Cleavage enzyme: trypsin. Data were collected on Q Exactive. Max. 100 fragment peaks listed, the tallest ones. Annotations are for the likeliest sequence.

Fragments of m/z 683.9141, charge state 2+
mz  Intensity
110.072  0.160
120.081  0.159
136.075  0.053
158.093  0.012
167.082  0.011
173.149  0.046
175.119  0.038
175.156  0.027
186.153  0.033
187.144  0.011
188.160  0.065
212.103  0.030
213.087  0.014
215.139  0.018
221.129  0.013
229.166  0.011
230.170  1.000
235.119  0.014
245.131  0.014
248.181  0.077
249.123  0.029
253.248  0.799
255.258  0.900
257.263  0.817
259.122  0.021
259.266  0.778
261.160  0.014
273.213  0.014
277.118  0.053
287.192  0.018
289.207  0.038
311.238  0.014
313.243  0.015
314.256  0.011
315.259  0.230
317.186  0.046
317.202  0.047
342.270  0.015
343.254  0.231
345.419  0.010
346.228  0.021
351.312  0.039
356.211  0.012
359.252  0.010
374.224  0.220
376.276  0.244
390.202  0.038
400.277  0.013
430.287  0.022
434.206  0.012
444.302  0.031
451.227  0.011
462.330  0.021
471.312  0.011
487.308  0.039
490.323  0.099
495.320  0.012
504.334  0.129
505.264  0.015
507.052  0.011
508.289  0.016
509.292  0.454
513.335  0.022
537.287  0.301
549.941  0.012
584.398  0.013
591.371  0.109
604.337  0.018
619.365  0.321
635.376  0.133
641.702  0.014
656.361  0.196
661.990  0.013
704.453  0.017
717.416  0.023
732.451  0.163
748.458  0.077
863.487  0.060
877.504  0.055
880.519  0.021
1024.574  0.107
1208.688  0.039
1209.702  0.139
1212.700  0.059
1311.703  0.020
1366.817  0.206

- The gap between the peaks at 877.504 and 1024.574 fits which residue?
  The two peaks differ by 147.070; this matches phenylalanine (F), residue mass 147.068.

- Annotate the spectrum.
  120.081 imm(F); 230.170 whole tag; 315.259 a1; 343.254 b1; 359.252 y1-NH3; 376.276 y1; 390.202 FEL internal; 462.330 a2; 487.308 y2-NH3; 490.323 b2; 504.334 y2; 591.371 a3; 619.365 b3; 635.376 y3; 704.453 a4; 732.451 b4; 748.458 y4; 863.487 b5; 877.504 y5; 1024.574 y6; 1366.817 precursor

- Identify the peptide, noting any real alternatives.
  [TMT6plex]-IFELMQK[TMT6plex] 0.99

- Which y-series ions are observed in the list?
  y1, y2, y3, y4, y5 and y6.

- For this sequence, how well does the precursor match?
  Theoretical m/z = 683.9121, thus error = +3.0 ppm.

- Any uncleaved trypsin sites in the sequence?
  None.

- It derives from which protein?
  Uncharacterized protein (KIW84_042216, A0A9D5ASS7, Pisum sativum), residues 200 to 206.